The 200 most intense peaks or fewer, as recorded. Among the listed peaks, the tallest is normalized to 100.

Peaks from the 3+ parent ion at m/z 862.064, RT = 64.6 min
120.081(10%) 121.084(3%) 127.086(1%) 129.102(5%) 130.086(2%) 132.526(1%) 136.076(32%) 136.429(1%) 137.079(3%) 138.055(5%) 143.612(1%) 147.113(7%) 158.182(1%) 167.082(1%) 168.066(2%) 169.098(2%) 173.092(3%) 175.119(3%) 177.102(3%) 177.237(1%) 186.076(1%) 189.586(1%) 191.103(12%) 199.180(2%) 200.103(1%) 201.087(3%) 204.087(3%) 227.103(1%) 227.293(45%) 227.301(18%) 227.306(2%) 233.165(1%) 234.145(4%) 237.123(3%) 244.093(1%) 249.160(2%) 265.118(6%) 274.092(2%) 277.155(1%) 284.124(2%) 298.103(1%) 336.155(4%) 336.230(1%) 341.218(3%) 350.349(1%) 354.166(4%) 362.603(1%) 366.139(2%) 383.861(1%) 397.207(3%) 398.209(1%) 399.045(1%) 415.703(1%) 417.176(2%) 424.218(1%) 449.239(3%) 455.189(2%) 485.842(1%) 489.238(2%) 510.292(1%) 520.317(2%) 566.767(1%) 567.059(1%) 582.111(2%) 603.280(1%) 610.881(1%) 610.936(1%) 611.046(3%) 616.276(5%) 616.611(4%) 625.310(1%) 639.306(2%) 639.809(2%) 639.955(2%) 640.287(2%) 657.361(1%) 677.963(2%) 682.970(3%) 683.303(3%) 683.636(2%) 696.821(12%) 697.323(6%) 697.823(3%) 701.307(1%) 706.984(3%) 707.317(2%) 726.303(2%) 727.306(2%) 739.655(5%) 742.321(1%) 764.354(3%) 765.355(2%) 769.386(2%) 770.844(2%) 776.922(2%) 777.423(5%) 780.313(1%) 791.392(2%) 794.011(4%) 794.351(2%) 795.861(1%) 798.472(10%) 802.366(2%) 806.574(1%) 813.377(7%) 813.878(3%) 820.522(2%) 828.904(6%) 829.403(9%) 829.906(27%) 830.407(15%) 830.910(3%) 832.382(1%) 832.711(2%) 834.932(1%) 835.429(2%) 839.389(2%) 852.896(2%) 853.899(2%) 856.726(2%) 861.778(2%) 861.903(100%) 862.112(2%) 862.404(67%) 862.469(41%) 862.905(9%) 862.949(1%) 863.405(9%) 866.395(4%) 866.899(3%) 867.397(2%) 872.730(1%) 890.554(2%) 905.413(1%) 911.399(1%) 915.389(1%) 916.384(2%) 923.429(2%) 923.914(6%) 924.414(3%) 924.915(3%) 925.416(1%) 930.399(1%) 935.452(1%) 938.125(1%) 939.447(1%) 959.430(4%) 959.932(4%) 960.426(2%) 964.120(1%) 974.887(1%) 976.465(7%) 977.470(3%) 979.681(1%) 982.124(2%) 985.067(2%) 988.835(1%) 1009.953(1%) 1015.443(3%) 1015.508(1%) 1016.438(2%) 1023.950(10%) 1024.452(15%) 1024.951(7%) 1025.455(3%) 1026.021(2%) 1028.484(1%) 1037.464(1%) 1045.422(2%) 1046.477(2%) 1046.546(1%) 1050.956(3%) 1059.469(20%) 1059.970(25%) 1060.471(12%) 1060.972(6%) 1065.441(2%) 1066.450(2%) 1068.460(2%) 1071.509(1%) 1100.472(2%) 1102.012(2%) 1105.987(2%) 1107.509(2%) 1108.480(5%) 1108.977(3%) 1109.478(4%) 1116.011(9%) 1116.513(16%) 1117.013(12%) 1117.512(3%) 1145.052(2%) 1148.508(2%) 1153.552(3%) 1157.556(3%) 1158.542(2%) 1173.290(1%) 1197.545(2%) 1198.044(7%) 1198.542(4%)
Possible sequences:
1. YRGSIHDFPGFDPNQDAEALYTA (confidence 99%)
Share of listed intensity explained: 32% | Bond coverage: 12 of 22 | From protein: Annexin A6 (ANXA6, P08133) | Taxon: Homo sapiens | Measured neutral mass: 2583.170 Da | Residues the ladder does not order: Y1-D7, P9-F11, P13-N14, T22-A23
Annotated peaks:
  136.076 imm Y
  1059.970 b19^2 iso1
  1059.469 b19^2
  1116.513 b20^2 iso1
  1024.452 b18^2 iso1
  1060.471 b19^2 iso2
  191.103 y2
  1117.013 b20^2 iso2
  696.821 b12^2
  1023.950 b18^2
  120.081 imm F
  1116.011 b20^2
  829.403 b7
  976.465 b8
  1024.951 b18^2 iso2
  1060.972 b19^2 iso3
  697.323 b12^2 iso1
  923.914 b16^2
  959.430 b17^2
  336.155 y3-18
  959.932 b17^2 iso1
  354.166 y3
  866.395 b15^2
  137.079 imm Y iso1
  697.823 b12^2 iso2
  924.915 b16^2 iso2
  1117.512 b20^2 iso3
  1025.455 b18^2 iso3
  977.470 b8 iso1
  449.239 y4-18
  173.092 y2-18
  1050.956 b19-17^2
  121.084 imm F iso1
  1015.443 b18-17^2
  866.899 b15^2 iso1
  924.414 b16^2 iso1
  639.306 b11^2
  802.366 b14^2
  1197.545 b21^2
  455.189 internal DPNQ
  867.397 b15^2 iso2
  960.426 b17^2 iso2
  417.176 internal DFPG
  639.809 b11^2 iso1
  925.416 b16^2 iso3
  915.389 b16-17^2

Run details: The specimen is from Homo sapiens. Digestion of the proteins employed trypsin. Fragmentation: HCD; instrument: Orbitrap Exploris 480.